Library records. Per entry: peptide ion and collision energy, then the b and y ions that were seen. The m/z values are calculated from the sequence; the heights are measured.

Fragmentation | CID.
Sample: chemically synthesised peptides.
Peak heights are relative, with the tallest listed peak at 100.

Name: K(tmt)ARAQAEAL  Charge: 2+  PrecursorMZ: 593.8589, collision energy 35
[
203.139|2 y2
328.724|4 b4 2+
392.753|7 b5 2+
428.272|9 b6 2+
429.302|7 b2
492.793|100 b7 2+
528.312|51 b8 2+
531.277|1 y5
656.440|1 b4
758.416|2 y7
784.499|1 b5
829.453|1 y8
855.536|2 b6
984.579|4 b7
1055.616|1 b8
]

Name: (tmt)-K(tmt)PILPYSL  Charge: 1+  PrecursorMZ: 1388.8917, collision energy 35
[
479.250|5 y4
587.428|80 b1
592.334|1 y5
684.481|3 b2
797.565|37 b3
802.471|9 y7
910.649|100 b4
1007.702|1 b5
1170.765|19 b6
1257.797|23 b7
]

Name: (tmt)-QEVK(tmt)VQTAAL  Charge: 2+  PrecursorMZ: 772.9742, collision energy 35
[
358.229|5 b1
487.271|12 b2
521.837|8 b5 2+
586.340|27 b3
636.390|27 b7 2+
671.908|93 b8 2+
707.427|100 b9 2+
943.598|5 b4
959.609|6 y7
1042.666|6 b5
1058.677|7 y8
1170.725|3 b6
1187.720|6 y9
]

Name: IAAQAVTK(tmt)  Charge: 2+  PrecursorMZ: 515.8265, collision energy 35
[
185.128|3 b2
256.166|3 b3
376.276|35 y1
384.224|12 b4
388.247|9 y5 2+
423.766|27 y6 2+
455.261|28 b5
459.285|7 y7 2+
477.323|100 y2
554.330|50 b6
576.392|49 y3
647.429|27 y4
655.377|11 b7
775.488|4 y5
846.525|1 y6
]

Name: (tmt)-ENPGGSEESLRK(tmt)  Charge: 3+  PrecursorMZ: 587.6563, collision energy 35
[
188.642|3 y1 2+
266.692|3 y2 2+
323.234|9 y3 2+
359.213|40 b1
366.750|71 y4 2+
376.276|60 y1
431.271|98 y5 2+
473.256|79 b2
495.793|12 y6 2+
532.377|22 y2
539.309|17 y7 2+
567.819|48 y8 2+
570.308|66 b3
596.330|26 y9 2+
627.330|12 b4
645.461|100 y3
684.351|19 b5
693.347|45 b11 2+
701.878|53 y11 2+
732.493|3 y4
771.383|28 b6
861.536|7 y5
900.426|50 b7
1029.469|22 b8
1077.610|5 y7
1116.501|5 b9
1134.632|5 y8
1229.585|3 b10
]

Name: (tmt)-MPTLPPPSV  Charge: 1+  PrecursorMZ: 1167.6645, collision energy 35
[
361.211|9 b1
399.224|6 y4
458.263|2 b2
496.277|36 y5
559.311|15 b3
609.361|2 y6
672.395|100 b4
769.448|8 b5
807.461|14 y8
1050.586|5 b8
]

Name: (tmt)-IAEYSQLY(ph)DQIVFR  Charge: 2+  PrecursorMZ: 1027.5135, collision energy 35
[
343.254|4 b1
414.291|6 b2
421.256|3 y3
534.340|1 y4
543.334|13 b3
662.398|20 y5
674.818|10 y10 2+
706.397|8 b4
756.350|100 y11 2+
777.425|5 y6
793.429|5 b5
921.488|7 b6
1034.572|4 b7
1133.539|4 y8
1277.602|2 b8
1348.630|7 y10
1392.629|13 b9
1511.693|7 y11
1520.687|3 b10
1633.771|2 b11
1711.773|5 y13
1732.840|2 b12
1879.908|2 b13
]

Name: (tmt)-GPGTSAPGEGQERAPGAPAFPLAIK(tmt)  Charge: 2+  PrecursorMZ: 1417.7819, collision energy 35
[
489.360|12 y2
542.314|15 b4
560.397|18 y3
629.346|14 b5
673.481|3 y4
691.424|2 y12 2+
700.383|33 b6
762.884|2 b14 2+
769.474|6 y13 2+
770.534|75 y5
833.996|2 y14 2+
854.457|2 b8
898.025|3 y15 2+
917.602|22 y6
926.536|16 y16 2+
959.484|10 b19 2+
983.500|46 b9
988.639|3 y7
991.057|2 y17 2+
1019.568|16 y18 2+
1033.019|19 b20 2+
1040.521|5 b10
1068.094|27 y19 2+
1081.545|9 b21 2+
1085.692|74 y8
1103.613|16 y20 2+
1138.087|20 b22 2+
1147.129|14 y21 2+
1156.729|10 y9
1168.580|15 b11
1173.606|100 b23 2+
1197.653|4 y22 2+
1213.751|9 y10
1226.163|6 y23 2+
1230.148|88 b24 2+
1274.690|77 y24 2+
1297.622|29 b12
1310.803|90 y11
1381.840|36 y12
1453.723|35 b13
1524.760|48 b14
1537.942|57 y13
1621.813|3 b15
1666.984|14 y14
1678.835|13 b16
1749.872|79 b17
1795.043|1 y15
1846.925|4 b18
1852.064|72 y16
1917.962|24 b19
1981.107|4 y17
]